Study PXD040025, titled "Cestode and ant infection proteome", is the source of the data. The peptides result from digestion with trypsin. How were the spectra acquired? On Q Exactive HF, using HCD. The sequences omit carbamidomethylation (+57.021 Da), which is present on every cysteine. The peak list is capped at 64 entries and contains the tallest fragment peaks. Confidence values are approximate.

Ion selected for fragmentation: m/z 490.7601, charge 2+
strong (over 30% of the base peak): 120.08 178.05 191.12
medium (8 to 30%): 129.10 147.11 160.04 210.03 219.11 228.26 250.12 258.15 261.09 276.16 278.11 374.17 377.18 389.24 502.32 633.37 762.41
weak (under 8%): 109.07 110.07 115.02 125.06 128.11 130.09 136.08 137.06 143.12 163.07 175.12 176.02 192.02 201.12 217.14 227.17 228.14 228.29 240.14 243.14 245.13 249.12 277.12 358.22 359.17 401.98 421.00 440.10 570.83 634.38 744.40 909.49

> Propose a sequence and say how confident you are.
AFEMLLEK (prob. 99%)

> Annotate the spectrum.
{"Imm-F": 120.08, "y1-H2O": 129.10, "y1-NH3": 130.09, "y1": 147.11, "a2": 191.12, "int(ML-CO)": 217.14, "b2": 219.11, "int(LL)": 227.17, "int(LE)": 243.14, "int(ML)": 245.13, "int(FE-CO)": 249.12, "y2-H2O": 258.15, "int(EM)": 261.09, "y2": 276.16, "int(FE)": 277.12, "int(MLL)": 358.22, "int(EML)": 374.17, "y3": 389.24, "y4": 502.32, "y5": 633.37, "y6-H2O": 744.40, "y6": 762.41, "y7": 909.49}

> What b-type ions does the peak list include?
b2.

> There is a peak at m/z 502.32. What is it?
That peak, m/z 502.32, is y4: the last 4 residues (LLEK), charge 1+.

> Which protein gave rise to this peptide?
Alpha,alpha-trehalose-phosphate synthase [UDP-forming] isoform X1 (LOC112454379, A0A6J1PQ94, Temnothorax curvispinosus), residues 315 to 322; the same sequence is also encoded elsewhere (other genes: 1).

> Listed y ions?
y1, y2, y3, y4, y5, y6 and y7.